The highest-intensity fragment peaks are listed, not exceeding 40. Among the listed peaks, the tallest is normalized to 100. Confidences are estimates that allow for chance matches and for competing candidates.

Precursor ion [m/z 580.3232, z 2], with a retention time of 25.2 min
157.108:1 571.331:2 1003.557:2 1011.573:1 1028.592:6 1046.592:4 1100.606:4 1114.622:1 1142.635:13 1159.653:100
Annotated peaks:
1003.557,y8
Peptide call: RPERVKPFM
Posterior probability: 60%
Other contenders: RAAGKSGSALEL [10%]
Different peptides fit this precursor.
Neutral mass: 1158.632 Da

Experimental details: The sample was prepared from Homo sapiens. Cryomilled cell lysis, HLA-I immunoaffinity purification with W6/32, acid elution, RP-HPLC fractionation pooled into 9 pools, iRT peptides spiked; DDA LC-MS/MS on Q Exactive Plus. Recorded for this sample: strain: C1R.B*07:02; material: B-lymphoblastoid cells; genotype: transfected with HLA-B*07:02; treatment: uninfected; extract: HLA class I peptides immunopurified with W6/32 antibody; fraction: pool 5. Peptides analyzed as is, no protease digest.